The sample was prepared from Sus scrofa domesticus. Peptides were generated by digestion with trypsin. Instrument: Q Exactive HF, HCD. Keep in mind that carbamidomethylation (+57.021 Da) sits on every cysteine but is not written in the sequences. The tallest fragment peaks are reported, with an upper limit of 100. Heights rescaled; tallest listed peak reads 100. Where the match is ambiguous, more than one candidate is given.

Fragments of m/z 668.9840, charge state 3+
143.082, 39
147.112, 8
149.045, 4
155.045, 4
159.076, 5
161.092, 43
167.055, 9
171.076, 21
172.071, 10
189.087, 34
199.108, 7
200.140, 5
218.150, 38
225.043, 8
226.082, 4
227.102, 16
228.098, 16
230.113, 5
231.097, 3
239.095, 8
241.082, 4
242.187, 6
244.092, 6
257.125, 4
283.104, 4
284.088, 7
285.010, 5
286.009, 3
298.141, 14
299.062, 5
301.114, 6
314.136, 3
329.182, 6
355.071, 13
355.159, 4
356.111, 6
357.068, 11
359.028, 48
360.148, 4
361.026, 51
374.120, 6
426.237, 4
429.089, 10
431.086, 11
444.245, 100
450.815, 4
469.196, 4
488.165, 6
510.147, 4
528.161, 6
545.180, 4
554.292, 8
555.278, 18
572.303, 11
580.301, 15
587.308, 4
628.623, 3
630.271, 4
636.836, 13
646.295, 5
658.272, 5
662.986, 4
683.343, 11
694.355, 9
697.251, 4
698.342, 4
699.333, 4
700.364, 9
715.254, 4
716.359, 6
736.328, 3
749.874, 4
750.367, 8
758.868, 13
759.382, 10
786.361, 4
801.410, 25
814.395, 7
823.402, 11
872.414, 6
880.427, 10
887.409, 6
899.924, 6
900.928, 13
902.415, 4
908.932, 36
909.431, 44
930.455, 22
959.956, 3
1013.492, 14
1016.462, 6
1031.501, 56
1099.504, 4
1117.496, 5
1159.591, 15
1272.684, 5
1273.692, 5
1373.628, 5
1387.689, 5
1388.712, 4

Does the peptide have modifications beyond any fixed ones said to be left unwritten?
Nope.

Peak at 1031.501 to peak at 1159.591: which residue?
Peak-to-peak difference 128.090; matches lysine (K), residue mass 128.095.

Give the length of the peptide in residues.
The peptide is 18 residues long.

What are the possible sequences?
STGNEEDLKTETQQPEAK
P(correct): 0.99

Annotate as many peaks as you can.
147.112,y1
218.150,y2
444.245,y4
572.303,y5
700.364,y6
801.410,y7
930.455,y8
1031.501,y9
1159.591,y10
580.301,y10++
1272.684,y11
636.836,y11++
1387.689,y12
694.355,y12++
758.868,y13++
823.402,y14++
880.427,y15++
908.932,y16++
189.087,b2
360.148,b4
200.140,y2-H2O
329.182,y3-H2O
426.237,y4-H2O
554.292,y5-H2O
555.278,y5-NH3
683.343,y6-NH3
1013.492,y9-H2O
749.874,y13-H2O++
750.367,y13-NH3++
814.395,y14-H2O++
899.924,y16-H2O++
171.076,b2-H2O
228.098,b3-H2O
715.254,b7-H2O
161.092,a2
662.986,precursor-H2O+++
159.076,TG internal
172.071,GN internal
199.108,PE-CO internal
226.082,NE-H2O internal
227.102,PE internal
230.113,TQ internal
231.097,TE internal
242.187,LK internal
244.092,NE internal
257.125,QQ internal
283.104,GNE-H2O internal
298.141,PEA internal
301.114,GNE internal
355.159,QPE internal
356.111,EED-H2O internal
374.120,EED internal
488.165,NEED internal
909.431,y16++ isotope
1273.692,y11 isotope

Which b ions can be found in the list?
b2 and b4.

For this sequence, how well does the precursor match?
Theoretical m/z = 668.9834, thus error = +0.9 ppm.